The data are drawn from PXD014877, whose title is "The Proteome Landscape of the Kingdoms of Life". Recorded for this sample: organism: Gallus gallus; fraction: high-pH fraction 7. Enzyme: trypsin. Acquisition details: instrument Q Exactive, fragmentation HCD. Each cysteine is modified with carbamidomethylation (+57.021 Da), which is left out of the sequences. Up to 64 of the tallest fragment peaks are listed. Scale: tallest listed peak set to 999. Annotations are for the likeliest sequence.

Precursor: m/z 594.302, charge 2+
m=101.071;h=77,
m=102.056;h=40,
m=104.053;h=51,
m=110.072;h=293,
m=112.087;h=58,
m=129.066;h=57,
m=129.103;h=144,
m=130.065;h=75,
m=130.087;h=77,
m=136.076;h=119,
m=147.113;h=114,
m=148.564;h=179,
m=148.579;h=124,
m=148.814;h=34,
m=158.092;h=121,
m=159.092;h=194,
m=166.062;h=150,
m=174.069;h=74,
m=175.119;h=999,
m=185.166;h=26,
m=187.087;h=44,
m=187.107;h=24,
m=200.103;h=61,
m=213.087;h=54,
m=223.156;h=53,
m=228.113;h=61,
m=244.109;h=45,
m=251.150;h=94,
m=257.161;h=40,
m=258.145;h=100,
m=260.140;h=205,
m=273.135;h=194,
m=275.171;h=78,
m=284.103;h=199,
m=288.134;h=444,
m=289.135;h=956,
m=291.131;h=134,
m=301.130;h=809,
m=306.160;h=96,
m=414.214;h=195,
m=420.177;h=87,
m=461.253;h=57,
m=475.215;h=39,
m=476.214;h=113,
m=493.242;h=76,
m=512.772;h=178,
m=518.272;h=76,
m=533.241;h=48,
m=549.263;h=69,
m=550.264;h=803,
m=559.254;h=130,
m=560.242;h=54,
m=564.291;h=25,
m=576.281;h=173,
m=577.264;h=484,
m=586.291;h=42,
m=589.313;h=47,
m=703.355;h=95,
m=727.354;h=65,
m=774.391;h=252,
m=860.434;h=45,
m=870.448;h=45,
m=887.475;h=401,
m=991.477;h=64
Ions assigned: 147.113 [y1], 275.171 [y2], 461.253 [y3], 518.272 [y4], 589.313 [y5], 703.355 [y6], 774.391 [y7], 887.475 [y8], 512.772 [y9(2+)], 301.130 [b2], 414.214 [b3], 727.354 [b7], 129.103 [y1-18], 130.087 [y1-17], 257.161 [y2-18], 258.145 [y2-17], 870.448 [y8-17], 273.135 [a2], 101.071 [immonium Q], 110.072 [immonium H], 136.076 [immonium Y], 159.092 [immonium W]
Candidate: YHLANAGWQK
Assignment confidence: confident, 99%
Other possibilities: none
Modified residues: none
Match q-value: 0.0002
From protein: Plastin-1 (PLS1, P19179)
Peptide ends: one end was not made by the enzyme
Residues whose order the peaks leave open: none